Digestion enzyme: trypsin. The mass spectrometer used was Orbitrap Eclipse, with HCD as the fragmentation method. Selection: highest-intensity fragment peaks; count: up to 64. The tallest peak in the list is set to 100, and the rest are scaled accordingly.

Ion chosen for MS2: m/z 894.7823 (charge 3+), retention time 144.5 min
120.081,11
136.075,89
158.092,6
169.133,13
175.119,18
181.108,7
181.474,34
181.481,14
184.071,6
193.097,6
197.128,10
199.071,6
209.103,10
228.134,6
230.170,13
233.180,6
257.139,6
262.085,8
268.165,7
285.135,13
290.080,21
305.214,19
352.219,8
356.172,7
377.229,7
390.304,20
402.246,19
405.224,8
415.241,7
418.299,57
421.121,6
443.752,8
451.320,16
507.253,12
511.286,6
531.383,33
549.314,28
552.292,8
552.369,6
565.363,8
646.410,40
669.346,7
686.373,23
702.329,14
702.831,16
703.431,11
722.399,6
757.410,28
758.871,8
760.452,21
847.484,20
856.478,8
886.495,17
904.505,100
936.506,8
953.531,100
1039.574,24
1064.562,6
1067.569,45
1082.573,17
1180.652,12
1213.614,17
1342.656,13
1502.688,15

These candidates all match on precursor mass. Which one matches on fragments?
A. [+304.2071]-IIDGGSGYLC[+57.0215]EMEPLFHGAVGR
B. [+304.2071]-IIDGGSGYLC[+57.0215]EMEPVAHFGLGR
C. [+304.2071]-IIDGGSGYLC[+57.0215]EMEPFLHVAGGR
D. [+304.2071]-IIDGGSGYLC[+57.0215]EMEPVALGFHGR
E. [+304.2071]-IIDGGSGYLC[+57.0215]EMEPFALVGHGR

Option: B; peptide: [+304.2071]-IIDGGSGYLC[+57.0215]EMEPVAHFGLGR.

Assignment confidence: very high
Fragment matches: 120.081 F immonium | 136.075 Y immonium | 158.092 y1-NH3 | 169.133 PV-CO internal | 175.119 y1 | 181.108 AH-CO internal | 197.128 PV internal | 209.103 AH internal | 228.134 GLG internal | 257.139 HF-CO internal | 262.085 C[+57.0215]E-CO internal | 268.165 PVA internal | 285.135 HF internal | 290.080 C[+57.0215]E internal | 305.214 tag ion | 356.172 AHF internal | 390.304 a1 | 402.246 y4 | 405.224 PVAH internal | 418.299 b1 | 421.121 C[+57.0215]EM internal | 531.383 b2 | 549.314 y5 | 552.292 PVAHF internal | 646.410 b3 | 669.346 y6-NH3 | 686.373 y6 | 703.431 b4 | 757.410 y7 | 760.452 b5 | 847.484 b6 | 856.478 y8 | 886.495 b7-H2O | 904.505 b7 | 936.506 y9-NH3 | 953.531 y9 | 1039.574 a8 | 1064.562 y10-H2O | 1067.569 b8 | 1082.573 y10 | 1180.652 b9 | 1213.614 y11 | 1342.656 y12 | 1502.688 y13